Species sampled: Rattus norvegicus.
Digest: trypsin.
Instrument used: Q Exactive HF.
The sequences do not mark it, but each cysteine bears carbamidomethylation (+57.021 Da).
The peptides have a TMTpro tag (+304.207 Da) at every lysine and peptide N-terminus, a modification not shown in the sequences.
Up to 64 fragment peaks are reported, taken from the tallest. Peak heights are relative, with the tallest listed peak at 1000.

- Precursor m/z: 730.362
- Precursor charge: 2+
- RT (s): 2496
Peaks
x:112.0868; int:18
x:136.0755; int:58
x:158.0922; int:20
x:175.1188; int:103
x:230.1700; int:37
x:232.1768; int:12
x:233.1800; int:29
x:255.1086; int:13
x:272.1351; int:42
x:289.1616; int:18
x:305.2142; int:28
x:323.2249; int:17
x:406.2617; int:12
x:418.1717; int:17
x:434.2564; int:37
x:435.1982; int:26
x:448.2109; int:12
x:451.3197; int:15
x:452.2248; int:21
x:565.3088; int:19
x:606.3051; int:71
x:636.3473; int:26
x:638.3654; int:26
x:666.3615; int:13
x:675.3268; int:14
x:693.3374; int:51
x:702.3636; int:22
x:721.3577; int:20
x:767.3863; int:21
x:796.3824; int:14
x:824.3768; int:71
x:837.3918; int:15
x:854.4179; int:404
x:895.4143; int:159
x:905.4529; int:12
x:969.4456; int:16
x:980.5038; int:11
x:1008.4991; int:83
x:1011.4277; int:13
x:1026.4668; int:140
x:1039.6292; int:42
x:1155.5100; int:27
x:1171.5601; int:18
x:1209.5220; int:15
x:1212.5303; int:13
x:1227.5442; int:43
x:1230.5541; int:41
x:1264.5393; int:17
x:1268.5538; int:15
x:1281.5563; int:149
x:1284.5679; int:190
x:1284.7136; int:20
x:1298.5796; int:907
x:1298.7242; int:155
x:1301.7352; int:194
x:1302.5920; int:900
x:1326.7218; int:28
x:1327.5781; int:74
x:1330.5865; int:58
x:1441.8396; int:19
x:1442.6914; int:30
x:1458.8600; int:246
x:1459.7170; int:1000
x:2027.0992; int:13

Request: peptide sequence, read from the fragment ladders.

A neutral mass of 1458.709 Da follows from the precursor at m/z 730.362 with charge 2+.

y ladder as read from the C-terminus, with water plus a proton (19.018) as the base:
y1 175.1188: +156.1010 = R
y2 289.1616: +114.0428 = N
y3 452.2248: +163.0632 = Y
y4 565.3088: +113.0840 = L/I
y5 636.3473: +71.0385 = A
y6 767.3863: +131.0390 = M
y7 854.4179: +87.0316 = S
y8 969.4456: +115.0277 = D
y9 1026.4668: +57.0212 = G
From the end of the y ladder to the whole peptide (MH+): 433.25 = E with the terminal +304.21

b series, N-terminal end first, starting from the mass of a proton (1.007):
b1 434.2564: +433.2491 = E with the terminal +304.21
b3 606.3051: +172.0487 = tentatively D + G, order unknown
b4 693.3374: +87.0323 = S
b5 824.3768: +131.0394 = M
b6 895.4143: +71.0375 = A
b7 1008.4991: +113.0848 = L/I
b8 1171.5601: +163.0610 = Y
Step from the final b ion to the whole peptide (MH+ - H2O): 270.15 = tentatively N + R, order unknown

This spectrum was matched to EGDSMALYNR, which has a computed mass of 1458.710 Da. The masses do not tell L from I, so that choice is not read from the ladders.

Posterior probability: 99%
Fragment ions:
p 1459.72
y7 854.42
b6 895.41
y9 1026.47
y1 175.12
b7 1008.50
b3 606.31
b5 824.38
Y immonium 136.08
b4 693.34
y2-NH3 272.14
b1 434.26
whole tag 305.21
y3-NH3 435.20
y5 636.35
y3 452.22
y6 767.39
y1-NH3 158.09
p-H2O²⁺ 721.36
y4 565.31
y2 289.16
R-NH3 immonium 112.09
b8 1171.56
y8 969.45
y7-NH3 837.39
a5 796.38
b4-H2O 675.33
a1 406.26
a7 980.50